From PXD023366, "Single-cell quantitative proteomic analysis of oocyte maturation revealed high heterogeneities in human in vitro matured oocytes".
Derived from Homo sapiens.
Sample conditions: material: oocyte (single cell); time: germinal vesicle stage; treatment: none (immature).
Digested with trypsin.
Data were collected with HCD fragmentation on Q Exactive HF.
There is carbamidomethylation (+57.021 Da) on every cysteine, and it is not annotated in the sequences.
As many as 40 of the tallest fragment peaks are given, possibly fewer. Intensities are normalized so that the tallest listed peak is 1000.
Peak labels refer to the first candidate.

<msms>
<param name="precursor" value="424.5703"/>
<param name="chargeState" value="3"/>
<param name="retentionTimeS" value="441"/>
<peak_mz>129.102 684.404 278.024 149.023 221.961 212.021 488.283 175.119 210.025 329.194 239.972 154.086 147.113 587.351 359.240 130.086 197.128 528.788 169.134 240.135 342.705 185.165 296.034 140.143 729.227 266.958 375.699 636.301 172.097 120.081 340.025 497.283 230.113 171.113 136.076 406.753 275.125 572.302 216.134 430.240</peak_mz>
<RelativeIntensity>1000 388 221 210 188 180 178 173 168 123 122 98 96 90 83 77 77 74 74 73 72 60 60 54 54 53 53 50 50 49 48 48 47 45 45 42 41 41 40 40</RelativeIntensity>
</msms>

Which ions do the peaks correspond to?
175.119 y1 +R | 359.240 y3 +AI | 488.283 y4 +E | 587.351 y5 +V | 684.404 y6 +P | 342.705 y6^2+ | 406.753 y7^2+ +K | 528.788 y9^2+ +DE | 216.134 b2 +SK

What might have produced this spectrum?
1) SKDEKPVEAIR [almost certain, 98%]

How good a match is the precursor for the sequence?
Since the calculated m/z is 424.5700, the error works out to +0.8 ppm.

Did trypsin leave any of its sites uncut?
Cleavage was missed after K2, for a total of 1.